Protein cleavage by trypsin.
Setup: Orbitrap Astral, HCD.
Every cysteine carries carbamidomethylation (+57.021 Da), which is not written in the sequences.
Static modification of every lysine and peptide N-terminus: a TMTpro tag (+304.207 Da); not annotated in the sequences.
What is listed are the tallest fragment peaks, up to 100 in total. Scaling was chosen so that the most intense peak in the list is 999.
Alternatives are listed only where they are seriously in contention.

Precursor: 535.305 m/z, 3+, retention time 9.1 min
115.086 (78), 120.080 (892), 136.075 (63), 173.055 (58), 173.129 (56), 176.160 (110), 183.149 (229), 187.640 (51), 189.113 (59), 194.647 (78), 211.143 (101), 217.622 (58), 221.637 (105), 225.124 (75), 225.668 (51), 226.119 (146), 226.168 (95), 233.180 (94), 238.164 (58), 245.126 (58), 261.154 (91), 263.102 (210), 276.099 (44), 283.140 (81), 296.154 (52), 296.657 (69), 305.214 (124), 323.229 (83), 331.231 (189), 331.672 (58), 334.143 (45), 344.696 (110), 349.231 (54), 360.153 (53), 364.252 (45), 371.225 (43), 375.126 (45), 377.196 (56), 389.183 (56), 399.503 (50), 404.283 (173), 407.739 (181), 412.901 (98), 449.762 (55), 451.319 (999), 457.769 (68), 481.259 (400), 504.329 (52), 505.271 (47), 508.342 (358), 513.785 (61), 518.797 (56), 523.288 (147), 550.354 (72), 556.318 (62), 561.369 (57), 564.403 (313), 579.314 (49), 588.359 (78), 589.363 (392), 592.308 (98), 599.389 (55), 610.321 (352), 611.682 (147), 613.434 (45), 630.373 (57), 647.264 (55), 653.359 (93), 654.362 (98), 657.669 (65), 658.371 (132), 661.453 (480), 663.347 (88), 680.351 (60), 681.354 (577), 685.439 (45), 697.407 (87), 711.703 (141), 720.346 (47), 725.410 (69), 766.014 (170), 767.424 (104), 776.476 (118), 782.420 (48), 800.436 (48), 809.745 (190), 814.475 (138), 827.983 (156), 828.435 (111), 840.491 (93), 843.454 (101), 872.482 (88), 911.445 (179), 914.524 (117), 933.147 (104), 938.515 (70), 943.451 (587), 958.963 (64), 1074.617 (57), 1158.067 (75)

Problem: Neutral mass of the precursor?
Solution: The neutral mass is 1602.893 Da, from (m/z − 1.00728) × 3.

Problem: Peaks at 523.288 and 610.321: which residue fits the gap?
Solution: The residue mass of serine (S) is 87.032, which matches the gap of 87.033.

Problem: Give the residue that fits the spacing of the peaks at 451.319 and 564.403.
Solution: The separation is 113.084, consistent with leucine or isoleucine (L/I) at residue mass 113.084.

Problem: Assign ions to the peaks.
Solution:
  451.319 y1 +K
  226.168 y1++
  564.403 y2 +L
  661.453 y3 +P
  331.231 y3++
  776.476 y4 +D
  523.288 b2 +SM
  610.321 b3 +S
  681.354 b4 +A
  828.435 b5 +F
  943.451 b6 +D
  505.271 b2-H2O
  592.308 b3-H2O
  663.347 b4-H2O
  364.252 a1
  653.359 a4
  360.153 int. FDP
  120.080 F immonium
  305.214 tag ion

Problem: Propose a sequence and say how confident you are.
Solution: SMSAFDPLK
Est. probability: 99%